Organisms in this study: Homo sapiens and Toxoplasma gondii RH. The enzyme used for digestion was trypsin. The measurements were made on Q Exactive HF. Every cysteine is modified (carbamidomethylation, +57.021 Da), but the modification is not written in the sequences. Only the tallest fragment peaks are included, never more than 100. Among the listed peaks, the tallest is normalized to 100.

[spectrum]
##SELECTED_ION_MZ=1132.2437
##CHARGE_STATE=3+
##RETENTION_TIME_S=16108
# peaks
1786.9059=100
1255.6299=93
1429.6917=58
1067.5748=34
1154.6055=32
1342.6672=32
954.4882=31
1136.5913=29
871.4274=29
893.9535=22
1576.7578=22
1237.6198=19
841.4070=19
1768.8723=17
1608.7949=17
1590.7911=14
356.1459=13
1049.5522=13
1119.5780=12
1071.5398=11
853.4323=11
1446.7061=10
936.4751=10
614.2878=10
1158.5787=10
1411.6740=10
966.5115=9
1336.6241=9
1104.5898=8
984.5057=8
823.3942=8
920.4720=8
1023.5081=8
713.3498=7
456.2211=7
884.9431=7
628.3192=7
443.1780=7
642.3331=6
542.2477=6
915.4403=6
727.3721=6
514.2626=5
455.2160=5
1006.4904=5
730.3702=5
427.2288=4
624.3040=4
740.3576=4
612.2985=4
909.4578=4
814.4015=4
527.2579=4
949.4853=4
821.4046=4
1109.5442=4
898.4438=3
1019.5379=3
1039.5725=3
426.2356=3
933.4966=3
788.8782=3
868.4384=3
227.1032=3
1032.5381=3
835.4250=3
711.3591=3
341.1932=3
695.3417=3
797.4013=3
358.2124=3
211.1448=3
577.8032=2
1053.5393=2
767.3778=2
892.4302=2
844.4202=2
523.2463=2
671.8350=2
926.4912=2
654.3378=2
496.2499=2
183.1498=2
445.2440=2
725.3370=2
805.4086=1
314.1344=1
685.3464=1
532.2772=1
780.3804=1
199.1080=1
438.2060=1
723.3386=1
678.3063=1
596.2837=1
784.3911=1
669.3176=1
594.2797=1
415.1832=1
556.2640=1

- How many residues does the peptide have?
  It contains 33 residues.

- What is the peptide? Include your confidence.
  TPNLSEAQLLSPEEVPLFSSPSSLGSLSAN[Deamidated]GHK
Certainty: 95%
Alternative assignments: none

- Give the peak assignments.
  internal PL-CO 183.1498
b2 199.1080
internal PL 211.1448
internal PE 227.1032
internal SPE 314.1344
y3 341.1932
internal PEE 356.1459
internal PLF 358.2124
b4 426.2356
internal SPEE 443.1780
internal PLFS 445.2440
internal PEEV 455.2160
y4 456.2211
y5 527.2579
internal PLFSS 532.2772
y6-H2O 596.2837
internal PNLSEA 612.2985
y6 614.2878
b6-H2O 624.3040
y13²⁺ 628.3192
y14²⁺ 671.8350
b7-H2O 695.3417
b7 713.3498
y7 727.3721
y16²⁺ 788.8782
y8 814.4015
b8-H2O 823.3942
b8 841.4070
y9 871.4274
y18-H2O²⁺ 884.9431
y18²⁺ 893.9535
a9 926.4912
b9-H2O 936.4751
b9 954.4882
y10 984.5057
a10 1039.5725
y11-H2O 1053.5393
b10 1067.5748
y11 1071.5398
b11-H2O 1136.5913
b11 1154.6055
y12 1158.5787
y13-H2O 1237.6198
y13 1255.6299
y14 1342.6672
y15-H2O 1411.6740
y15 1429.6917
y16 1576.7578
b15-H2O 1590.7911
y18 1786.9059

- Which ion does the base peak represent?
  m/z: 1786.9059 | Ion: y18 | Description: the last 18 residues (PLFSSPSSLGSLSANGHK), charge 1+

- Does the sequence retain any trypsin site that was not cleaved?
  No site was missed.